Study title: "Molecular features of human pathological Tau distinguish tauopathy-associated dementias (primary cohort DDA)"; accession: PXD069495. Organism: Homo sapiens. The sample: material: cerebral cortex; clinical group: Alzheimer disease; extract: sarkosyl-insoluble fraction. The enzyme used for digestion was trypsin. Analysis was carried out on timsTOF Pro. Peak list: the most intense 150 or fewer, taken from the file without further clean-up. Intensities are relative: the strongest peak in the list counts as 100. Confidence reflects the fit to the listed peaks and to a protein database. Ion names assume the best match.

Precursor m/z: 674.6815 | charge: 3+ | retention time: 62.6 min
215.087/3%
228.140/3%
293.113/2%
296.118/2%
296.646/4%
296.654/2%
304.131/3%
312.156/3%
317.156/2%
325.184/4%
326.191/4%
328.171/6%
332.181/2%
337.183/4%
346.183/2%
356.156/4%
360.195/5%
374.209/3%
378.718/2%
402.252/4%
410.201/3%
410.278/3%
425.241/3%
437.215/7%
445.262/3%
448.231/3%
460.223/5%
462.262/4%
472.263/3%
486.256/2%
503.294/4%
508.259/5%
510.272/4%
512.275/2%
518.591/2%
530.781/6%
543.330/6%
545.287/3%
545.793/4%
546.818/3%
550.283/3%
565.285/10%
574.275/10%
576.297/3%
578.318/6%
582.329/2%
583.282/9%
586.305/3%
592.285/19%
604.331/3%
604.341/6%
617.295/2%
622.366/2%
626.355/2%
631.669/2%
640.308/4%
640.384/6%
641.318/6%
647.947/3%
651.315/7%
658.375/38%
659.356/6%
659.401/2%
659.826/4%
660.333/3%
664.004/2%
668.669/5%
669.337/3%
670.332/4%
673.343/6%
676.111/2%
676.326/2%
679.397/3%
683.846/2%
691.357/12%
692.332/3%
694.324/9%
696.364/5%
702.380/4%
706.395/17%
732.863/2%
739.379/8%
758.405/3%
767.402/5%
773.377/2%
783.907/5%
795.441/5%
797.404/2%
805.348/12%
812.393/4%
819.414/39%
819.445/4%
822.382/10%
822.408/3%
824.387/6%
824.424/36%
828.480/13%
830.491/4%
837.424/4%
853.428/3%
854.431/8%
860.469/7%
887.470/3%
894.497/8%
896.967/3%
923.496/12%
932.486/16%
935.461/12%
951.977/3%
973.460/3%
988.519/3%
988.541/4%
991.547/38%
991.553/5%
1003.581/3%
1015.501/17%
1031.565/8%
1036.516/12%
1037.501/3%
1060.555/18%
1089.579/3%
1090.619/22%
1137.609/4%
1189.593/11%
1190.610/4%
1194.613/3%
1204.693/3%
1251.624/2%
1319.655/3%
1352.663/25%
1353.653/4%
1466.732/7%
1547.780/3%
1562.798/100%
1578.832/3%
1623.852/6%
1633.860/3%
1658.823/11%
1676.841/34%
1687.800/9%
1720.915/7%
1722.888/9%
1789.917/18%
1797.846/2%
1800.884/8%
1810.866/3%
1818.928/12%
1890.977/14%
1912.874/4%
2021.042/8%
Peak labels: {"503.294": "y4", "604.341": "y5", "767.402": "y6", "824.424": "y7", "923.496": "y8", "1060.555": "y9", "530.781": "y9++", "1189.593": "y10", "1352.663": "y11", "1562.798": "y13", "1676.841": "y14", "1789.917": "y15", "1890.977": "y16", "346.183": "b3", "460.223": "b4", "1658.823": "y14-H2O", "215.087": "b2-H2O", "328.171": "b3-H2O", "668.669": "precursor-H2O+++", "374.209": "int. PIY", "640.308": "int. PIYEH", "739.379": "int. PIYEHV"}
Peptide matches:
1. MTINPIYEHVGYTTLNR | 0.99
Explained intensity: 31%
Bonds covered: 12 of 16
From protein: N-chimaerin (CHN1, P15882)
Protein positions: 137-153
Protein's organism: Homo sapiens
Measured neutral mass: 2021.023 Da
Order not fixed by the main ion series: P5-I6, T14-R17